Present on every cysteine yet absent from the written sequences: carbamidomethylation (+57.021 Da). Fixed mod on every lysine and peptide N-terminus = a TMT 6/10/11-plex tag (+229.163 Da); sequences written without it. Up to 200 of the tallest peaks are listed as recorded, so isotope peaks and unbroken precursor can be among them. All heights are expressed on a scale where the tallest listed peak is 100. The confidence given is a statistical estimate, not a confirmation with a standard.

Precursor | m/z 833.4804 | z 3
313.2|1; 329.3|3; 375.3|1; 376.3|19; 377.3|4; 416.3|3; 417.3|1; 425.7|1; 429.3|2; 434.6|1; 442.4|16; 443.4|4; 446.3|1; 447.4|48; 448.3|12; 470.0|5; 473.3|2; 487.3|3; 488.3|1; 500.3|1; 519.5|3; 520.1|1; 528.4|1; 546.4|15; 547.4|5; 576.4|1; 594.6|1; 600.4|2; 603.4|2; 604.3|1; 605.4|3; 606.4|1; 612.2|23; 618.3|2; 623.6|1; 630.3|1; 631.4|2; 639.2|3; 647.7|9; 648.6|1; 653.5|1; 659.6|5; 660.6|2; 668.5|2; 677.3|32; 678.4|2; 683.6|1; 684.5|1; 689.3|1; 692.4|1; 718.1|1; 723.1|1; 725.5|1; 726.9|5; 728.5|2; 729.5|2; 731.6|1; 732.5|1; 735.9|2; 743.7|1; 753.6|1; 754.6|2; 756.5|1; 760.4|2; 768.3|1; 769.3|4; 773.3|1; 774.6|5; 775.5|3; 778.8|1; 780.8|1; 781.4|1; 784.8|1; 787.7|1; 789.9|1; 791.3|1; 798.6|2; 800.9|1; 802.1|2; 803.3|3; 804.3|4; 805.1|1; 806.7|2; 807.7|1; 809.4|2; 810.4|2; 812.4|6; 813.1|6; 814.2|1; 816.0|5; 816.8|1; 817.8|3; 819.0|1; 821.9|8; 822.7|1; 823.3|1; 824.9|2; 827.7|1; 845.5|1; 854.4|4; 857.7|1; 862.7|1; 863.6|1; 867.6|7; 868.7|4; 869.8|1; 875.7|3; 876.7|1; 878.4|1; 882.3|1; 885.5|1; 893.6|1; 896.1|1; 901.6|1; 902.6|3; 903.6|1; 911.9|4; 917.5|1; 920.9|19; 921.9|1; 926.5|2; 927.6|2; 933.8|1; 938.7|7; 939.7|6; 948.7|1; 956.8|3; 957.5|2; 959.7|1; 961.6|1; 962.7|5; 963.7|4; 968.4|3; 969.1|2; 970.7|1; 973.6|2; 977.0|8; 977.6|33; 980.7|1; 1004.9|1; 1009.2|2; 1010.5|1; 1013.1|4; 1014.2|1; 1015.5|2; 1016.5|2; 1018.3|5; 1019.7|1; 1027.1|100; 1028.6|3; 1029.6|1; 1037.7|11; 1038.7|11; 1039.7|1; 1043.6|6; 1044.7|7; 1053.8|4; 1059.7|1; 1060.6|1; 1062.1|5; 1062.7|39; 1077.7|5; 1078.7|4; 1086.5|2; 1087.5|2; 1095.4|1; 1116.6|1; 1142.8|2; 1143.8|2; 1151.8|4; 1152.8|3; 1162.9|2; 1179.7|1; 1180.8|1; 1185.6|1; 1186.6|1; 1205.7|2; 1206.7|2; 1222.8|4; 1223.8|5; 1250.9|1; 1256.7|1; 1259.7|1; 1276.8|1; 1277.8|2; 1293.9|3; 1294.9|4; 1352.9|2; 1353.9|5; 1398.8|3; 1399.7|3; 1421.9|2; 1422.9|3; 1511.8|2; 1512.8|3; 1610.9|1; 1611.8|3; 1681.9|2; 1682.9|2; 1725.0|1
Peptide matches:
  VIPNTLAVNAAQDSTDLVAK 0.99
Mods: only the fixed ones | Elemental formula: C104[13C]8H190N26[15N]2O35 | Mass error: +1.4 ppm | Explained intensity: 32% | Protein: T-complex protein 1 subunit alpha (TCP1, P17987)
Fragment annotation: 376.3: y(1) +K; 447.4: y(2) +A; 546.4: y(3) +V; 659.6: y(4) +L; 774.6: y(5) +D; 875.7: y(6) +T; 962.7: y(7) +S; 1077.7: y(8) +D; 329.3: b(1) +V; 442.4: b(2) +I; 867.6: b(6); 938.7: b(7) +A; 1037.7: b(8) +V; 1151.8: b(9) +N; 1222.8: b(10) +A; 612.2: b(10)++; 1293.9: b(11) +A; 647.7: b(11)++; 920.9: b(16)++; 977.0: b(17)++ +L; 377.3: y(1) 13C; 443.4: b(2) 13C; 448.3: y(2) 13C; 547.4: y(3) 13C; 660.6: y(4) 13C; 775.5: y(5) 13C; 868.7: b(6) 13C; 876.7: y(6) 13C; 1078.7: y(8) 13C; 1152.8: b(9) 13C

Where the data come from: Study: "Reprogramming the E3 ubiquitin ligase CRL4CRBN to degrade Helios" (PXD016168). The sample was obtained from Homo sapiens. Conditions of this sample: run type: fraction series; strain: Jurkat; material: cells; health: T-cell acute lymphoblastic leukemia cell line; time: 4 hours; tmt channels: vehicle (DMSO) x3, ALV1 1 µM, ALV2 1 µM; fraction: 19. The digest was prepared with trypsin. Instrument = Orbitrap Fusion Lumos; fragmentation = CID. Fragment masses are of low resolution, good to about 0.5 m/z.